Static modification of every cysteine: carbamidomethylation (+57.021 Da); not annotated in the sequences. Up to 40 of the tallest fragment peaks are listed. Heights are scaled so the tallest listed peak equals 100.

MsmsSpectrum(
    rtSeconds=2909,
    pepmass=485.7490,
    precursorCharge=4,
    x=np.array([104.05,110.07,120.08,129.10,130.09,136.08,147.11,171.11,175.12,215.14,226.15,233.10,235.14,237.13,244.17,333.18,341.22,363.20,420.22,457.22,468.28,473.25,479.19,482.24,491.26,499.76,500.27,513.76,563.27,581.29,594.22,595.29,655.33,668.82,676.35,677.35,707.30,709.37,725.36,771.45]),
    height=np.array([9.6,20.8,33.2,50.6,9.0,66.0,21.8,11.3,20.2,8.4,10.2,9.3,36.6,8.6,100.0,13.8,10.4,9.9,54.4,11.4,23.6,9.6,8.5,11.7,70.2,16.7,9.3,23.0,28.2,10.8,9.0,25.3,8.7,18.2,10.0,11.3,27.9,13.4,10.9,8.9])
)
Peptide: M[+15.9949]KDKQEHIYFIAGTSR (confident, 98%)
Matched intensity: 45%
Cleavages seen: 8 of 15
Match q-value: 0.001
From protein: Histidine kinase/HSP90-like ATPase domain-containing protein (DPMN_005153, A0A9D4MS56)
Protein positions: 531-546
Neutral mass: 1938.967 Da
Order not shown by the fragments: M1-H7, T14-S15
Identified fragments:
104.05: M immonium
110.07: H immonium
120.08: F immonium
136.08: Y immonium
175.12: y1
237.13: y5-H2O^2+
363.20: y3
420.22: y4
457.22: b7^2+
473.25: y5-H2O
491.26: y5
513.76: b8^2+
595.29: b9^2+
668.82: b10^2+
725.36: b11^2+

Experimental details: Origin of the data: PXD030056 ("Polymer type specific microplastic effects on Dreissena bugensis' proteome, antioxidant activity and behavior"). organism=Dreissena rostriformis bugensis. Recorded for this sample: material: digestive gland. The digest was prepared with trypsin. Spectra from Q Exactive HF-X.